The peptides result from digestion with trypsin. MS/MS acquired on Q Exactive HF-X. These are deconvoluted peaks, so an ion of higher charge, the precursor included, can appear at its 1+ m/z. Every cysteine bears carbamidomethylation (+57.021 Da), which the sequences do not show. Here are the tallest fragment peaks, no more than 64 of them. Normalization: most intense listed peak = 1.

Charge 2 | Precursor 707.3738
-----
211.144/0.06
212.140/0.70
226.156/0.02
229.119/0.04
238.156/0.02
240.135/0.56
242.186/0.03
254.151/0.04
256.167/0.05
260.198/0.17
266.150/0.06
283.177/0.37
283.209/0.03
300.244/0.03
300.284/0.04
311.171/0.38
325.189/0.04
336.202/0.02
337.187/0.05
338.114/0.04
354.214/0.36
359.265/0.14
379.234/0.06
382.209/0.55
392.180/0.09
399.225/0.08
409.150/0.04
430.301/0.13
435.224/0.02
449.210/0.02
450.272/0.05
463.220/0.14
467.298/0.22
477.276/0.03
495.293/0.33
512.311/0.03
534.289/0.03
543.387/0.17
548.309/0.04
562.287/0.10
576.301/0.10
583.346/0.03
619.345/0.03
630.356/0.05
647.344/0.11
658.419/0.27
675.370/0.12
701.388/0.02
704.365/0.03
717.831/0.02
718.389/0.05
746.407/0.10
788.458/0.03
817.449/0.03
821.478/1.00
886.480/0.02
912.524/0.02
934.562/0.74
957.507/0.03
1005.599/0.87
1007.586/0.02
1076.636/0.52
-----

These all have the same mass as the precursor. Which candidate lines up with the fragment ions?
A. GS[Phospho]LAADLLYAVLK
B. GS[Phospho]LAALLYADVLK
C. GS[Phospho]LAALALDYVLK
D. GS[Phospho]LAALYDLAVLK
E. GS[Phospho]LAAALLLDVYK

Answer: D

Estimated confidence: very strong
Peak identities:
mz,ion
260.198,y2
359.265,y3
430.301,y4
543.387,y5
658.419,y6
821.478,y7
934.562,y8
1005.599,y9
1076.636,y10
338.114,b3
409.150,b4
242.186,y2-H2O
240.135,b3-H3PO4
311.171,b4-H3PO4
382.209,b5-H3PO4
495.293,b6-H3PO4
957.507,b10-H3PO4
229.119,internal-DL
256.167,internal-LAA
392.180,internal-LYD
399.225,internal-DLAV
463.220,internal-ALYD